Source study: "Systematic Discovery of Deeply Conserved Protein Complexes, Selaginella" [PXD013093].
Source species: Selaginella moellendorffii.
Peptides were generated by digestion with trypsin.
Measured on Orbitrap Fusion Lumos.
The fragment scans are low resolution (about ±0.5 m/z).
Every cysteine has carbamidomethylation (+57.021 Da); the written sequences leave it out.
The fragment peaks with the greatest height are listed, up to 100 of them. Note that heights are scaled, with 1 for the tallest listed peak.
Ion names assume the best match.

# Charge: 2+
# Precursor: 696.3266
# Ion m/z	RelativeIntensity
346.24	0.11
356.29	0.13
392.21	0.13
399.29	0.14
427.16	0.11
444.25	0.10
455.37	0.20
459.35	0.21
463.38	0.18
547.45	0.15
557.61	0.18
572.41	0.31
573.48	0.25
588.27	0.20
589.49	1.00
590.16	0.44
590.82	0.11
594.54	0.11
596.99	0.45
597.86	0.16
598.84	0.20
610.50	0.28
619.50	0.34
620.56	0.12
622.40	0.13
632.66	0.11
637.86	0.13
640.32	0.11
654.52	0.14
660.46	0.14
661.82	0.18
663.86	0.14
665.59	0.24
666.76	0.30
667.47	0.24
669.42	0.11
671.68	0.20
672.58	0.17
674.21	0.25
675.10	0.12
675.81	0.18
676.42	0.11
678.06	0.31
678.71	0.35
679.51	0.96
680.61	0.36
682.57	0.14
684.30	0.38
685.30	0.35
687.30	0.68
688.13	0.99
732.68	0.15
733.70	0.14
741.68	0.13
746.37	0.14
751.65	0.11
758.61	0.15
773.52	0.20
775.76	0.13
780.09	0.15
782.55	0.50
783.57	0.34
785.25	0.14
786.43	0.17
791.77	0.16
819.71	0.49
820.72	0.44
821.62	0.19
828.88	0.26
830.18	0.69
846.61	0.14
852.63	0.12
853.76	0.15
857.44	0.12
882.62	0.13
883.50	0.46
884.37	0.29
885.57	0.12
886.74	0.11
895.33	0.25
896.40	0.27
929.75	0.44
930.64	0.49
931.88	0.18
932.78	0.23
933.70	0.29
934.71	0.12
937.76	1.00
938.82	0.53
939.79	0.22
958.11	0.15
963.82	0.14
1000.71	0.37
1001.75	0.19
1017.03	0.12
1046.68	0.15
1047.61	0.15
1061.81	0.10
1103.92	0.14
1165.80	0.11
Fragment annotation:
346.24  y3
392.21  b3
459.35  y4
463.38  b4
557.61  y9^2
610.50  b5
619.50  y5
620.56  y5+i
687.30  precursor-H2O^2
773.52  b6
782.55  y6
929.75  y7
933.70  b7
934.71  b7+i
1000.71  y8
1001.75  y8+i
1046.68  b8
Call: DYLAFYCLGNR
Posterior probability: 0.99
Modifications: only the fixed ones; Elemental formula: C63H90N16O18S; Calculated mass: 1390.6340 Da; Mass error: +3.4 ppm; Explained intensity: 18%; Backbone bonds with an ion: 7 of 10; Observed mass: 1390.639 Da; Order not fixed by the main ion series: D1-Y2, G9-R11